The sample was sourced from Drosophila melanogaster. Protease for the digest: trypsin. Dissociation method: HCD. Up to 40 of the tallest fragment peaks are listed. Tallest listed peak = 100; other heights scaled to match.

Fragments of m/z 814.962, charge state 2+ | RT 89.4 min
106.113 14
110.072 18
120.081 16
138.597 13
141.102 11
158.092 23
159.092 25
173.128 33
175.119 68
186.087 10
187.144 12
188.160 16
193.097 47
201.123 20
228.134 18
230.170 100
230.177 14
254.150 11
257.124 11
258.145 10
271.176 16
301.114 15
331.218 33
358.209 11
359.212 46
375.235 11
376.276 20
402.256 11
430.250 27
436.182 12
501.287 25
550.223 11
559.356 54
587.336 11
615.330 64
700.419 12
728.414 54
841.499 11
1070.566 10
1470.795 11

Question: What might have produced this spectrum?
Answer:
#1 (tmt)-EAANLLNDALSIR	99%

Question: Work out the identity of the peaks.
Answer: intact tag at 230.170, y1 at 175.119, b4 at 615.330, y5 at 559.356, b5 at 728.414, b1 at 359.212, int. LS-CO at 173.128, a1 at 331.218, b2 at 430.250, b3 at 501.287, y1-NH3 at 158.092, int. LS at 201.123, int. NL at 228.134, y2-NH3 at 271.176, int. NDA at 301.114, a5 at 700.419, b6 at 841.499, y3-NH3 at 358.209, y3 at 375.235, a2 at 402.256, a4 at 587.336, int. AAN at 257.124, b8 at 1070.566, int. AN at 186.087

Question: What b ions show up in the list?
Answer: b1, b2, b3, b4, b5, b6 and b8.

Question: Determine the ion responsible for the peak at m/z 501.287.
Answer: The m/z 501.287 peak is b3, meaning the first 3 residues (EAA), charge 1+.

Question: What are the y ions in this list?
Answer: y1, y3 and y5.

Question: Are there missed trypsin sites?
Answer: None present.